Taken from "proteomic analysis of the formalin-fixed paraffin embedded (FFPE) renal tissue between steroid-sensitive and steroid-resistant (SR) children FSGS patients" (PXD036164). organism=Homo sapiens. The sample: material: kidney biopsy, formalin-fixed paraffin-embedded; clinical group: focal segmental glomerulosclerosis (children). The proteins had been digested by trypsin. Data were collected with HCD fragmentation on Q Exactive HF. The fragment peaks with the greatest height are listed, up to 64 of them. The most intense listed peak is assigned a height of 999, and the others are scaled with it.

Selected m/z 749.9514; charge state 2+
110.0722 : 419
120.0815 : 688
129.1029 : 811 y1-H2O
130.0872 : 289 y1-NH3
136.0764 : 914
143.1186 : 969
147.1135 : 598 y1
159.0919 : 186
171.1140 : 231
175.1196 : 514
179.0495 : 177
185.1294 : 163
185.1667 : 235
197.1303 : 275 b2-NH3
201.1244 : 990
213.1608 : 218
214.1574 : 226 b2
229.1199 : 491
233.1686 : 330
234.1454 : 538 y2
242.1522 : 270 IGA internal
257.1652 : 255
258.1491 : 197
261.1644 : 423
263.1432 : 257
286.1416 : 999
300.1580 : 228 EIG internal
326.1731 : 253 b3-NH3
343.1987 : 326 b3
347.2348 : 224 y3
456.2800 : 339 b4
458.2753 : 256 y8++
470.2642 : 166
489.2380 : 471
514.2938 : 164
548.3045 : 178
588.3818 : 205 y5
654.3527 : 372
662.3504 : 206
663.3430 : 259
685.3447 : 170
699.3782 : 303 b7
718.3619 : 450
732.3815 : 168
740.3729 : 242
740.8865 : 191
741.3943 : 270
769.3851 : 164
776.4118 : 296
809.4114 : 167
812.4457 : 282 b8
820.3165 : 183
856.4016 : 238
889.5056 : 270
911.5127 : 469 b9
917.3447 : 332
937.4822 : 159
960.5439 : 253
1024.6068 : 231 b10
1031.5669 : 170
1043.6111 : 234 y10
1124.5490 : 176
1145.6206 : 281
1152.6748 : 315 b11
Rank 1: AK[Methyl]EIGADLVLQISK
Est. probability: 0.85
PTMs: methylation on K2 | Calculated monoisotopic mass: 1497.8766 Da | Mass error: +7.7 ppm | From protein: Sorbitol dehydrogenase (SORD, Q00796) | Species: Homo sapiens | Order taken from the database: A1-K2, G5-A6